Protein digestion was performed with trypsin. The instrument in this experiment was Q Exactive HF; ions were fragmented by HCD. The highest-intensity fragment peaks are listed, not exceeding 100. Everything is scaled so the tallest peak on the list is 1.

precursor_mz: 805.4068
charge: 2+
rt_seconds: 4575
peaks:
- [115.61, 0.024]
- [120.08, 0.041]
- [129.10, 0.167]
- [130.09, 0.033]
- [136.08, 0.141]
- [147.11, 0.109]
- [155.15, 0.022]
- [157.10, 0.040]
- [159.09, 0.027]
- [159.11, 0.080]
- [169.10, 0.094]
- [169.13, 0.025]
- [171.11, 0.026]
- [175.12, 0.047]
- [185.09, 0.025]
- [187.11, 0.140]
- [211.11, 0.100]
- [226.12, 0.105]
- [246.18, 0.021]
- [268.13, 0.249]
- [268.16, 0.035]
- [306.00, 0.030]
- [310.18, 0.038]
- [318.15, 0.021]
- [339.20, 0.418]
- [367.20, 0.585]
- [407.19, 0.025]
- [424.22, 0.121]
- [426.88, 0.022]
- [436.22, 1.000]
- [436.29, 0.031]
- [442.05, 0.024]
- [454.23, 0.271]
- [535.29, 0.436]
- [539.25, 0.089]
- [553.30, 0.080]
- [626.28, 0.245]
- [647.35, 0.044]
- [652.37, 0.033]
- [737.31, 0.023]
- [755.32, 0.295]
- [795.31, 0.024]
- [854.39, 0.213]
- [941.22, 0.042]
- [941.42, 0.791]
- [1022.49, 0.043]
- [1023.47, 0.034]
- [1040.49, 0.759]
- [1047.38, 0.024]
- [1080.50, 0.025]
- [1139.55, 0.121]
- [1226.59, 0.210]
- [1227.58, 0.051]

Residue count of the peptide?
Its length is 15 residues.

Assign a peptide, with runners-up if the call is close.
INGVSVVSVESDNYK (0.98)

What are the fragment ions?
* 129.10 = y1-H2O+
* 130.09 = y1-NH3+
* 136.08 = Imm-Y
* 147.11 = y1+
* 157.10 = int(GV)
* 159.11 = int(VS-CO)
* 169.10 = int(VS-H2O)
* 187.11 = int(VS)
* 211.11 = b2-NH3+
* 268.13 = b3-NH3+
* 310.18 = y2+
* 367.20 = b4-NH3+
* 407.19 = y3-NH3+
* 424.22 = y3+
* 454.23 = b5-NH3+
* 539.25 = y4+
* 553.30 = b6-NH3+
* 626.28 = y5+
* 652.37 = b7-NH3+
* 737.31 = y6-H2O+
* 755.32 = y6+
* 854.39 = y7+
* 941.42 = y8+
* 1022.49 = y9-H2O+
* 1023.47 = y9-NH3+
* 1040.49 = y9+
* 1139.55 = y10+
* 1226.59 = y11+

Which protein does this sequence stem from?
inorganic diphosphatase (ppaC, Q18D73), residues 214 to 228.